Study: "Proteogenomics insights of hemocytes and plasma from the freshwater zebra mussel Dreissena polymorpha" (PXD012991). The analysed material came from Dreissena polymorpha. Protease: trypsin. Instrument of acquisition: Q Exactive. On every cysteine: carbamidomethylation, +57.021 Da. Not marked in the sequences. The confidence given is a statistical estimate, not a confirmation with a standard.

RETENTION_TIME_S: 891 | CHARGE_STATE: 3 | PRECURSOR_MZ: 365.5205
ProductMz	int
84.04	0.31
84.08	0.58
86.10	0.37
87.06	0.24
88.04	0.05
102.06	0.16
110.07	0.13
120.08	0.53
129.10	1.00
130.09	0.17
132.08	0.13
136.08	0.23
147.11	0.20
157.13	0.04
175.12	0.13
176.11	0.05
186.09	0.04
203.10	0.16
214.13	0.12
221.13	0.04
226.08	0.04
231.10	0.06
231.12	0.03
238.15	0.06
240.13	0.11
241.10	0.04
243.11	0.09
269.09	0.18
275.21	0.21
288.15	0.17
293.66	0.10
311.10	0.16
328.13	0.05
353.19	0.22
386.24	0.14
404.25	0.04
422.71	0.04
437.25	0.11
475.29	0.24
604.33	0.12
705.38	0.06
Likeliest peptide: NQFTEAEKK
Confidence in the match: near certain
Modified residues: none
Error: -0.7 ppm
Cleavages seen: 7 of 8
Protein's organism: Dreissena polymorpha
Peaks accounted for: 129.10 (y1-H2O) | 84.08 (imm K-NH3) | 120.08 (imm F) | 84.04 (imm E-H2O) | 475.29 (y4) | 87.06 (a1) | 353.19 (y6^2) | 275.21 (y2) | 147.11 (y1) | 130.09 (y1-NH3) | 102.06 (imm E) | 386.24 (y3-H2O) | 604.33 (y5) | 293.66 (y5-H2O^2) | 243.11 (b2) | 238.15 (y4^2) | 705.38 (y6) | 226.08 (b2-NH3) | 404.25 (y3)